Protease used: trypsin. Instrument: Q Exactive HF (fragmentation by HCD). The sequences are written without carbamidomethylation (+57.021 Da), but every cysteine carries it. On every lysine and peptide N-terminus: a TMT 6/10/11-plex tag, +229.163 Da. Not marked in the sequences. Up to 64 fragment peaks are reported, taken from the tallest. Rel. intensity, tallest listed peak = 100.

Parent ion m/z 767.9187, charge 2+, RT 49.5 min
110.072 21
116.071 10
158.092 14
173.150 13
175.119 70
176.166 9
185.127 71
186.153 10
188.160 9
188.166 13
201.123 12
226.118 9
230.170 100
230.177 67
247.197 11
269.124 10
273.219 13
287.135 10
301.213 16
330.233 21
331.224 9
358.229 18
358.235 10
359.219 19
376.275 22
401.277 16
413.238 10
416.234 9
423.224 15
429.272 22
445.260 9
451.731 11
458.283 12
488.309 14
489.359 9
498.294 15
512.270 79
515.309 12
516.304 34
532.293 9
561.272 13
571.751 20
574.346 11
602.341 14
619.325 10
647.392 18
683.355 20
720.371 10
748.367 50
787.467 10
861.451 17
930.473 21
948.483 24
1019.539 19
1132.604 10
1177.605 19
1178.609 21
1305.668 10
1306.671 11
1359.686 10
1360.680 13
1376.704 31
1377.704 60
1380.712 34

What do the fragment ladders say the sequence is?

Precursor m/z 767.9187, charge 2+, neutral mass 1533.823 Da.

Here is the y series, read from the C-terminus and starting from water plus a proton (19.018):
y1 175.119: +156.101 = R
y(n) 787.467: +612.348 = an unresolved gap
y(n) 1177.605: +390.138 = an unresolved gap
From the last y ion to the intact peptide (MH+): 357.23 = Q with the terminal +229.16

From a start of one proton (1.007), the b ions read from the N-terminal end:
b1 358.229: +357.222 = Q with the terminal +229.16
b2 445.260: +87.031 = S
b3 532.293: +87.033 = S
b4 619.325: +87.032 = S
b5 748.367: +129.042 = E
b6 861.451: +113.084 = L/I
b7 948.483: +87.032 = S
b9 1132.604: +184.121 = perhaps A + L/I (order unknown)
Final b -> MH+ less water: 384.22 = an unresolved gap

The complement of y 175.119 lies 228.11 from b 1132.604: perhaps D + L/I, or E + V (order unknown)

From these steps alone: QSSSELS[gap 184.121][gap 228.11]R. Mass does not tell L from I, so L stands for either.

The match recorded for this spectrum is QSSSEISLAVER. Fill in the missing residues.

184.121 Da is LA, whose residues add up to 184.121.
228.11 Da is VE, whose residues add up to 228.111.
Its calculated mass is 1533.820 Da, and the precursor gives 1533.823.

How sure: confident, 99%
Interpreted peaks:
175.119	y1+
787.467	y7+
1177.605	y11+
358.229	b1+
445.260	b2+
532.293	b3+
619.325	b4+
748.367	b5+
861.451	b6+
948.483	b7+
1132.604	b9+
158.092	y1-NH3+
287.135	y2-NH3+
930.473	b7-H2O+
330.233	a1+
720.371	a5+
413.238	int. LAVE
230.170	whole tag
1178.609	y11+ 13C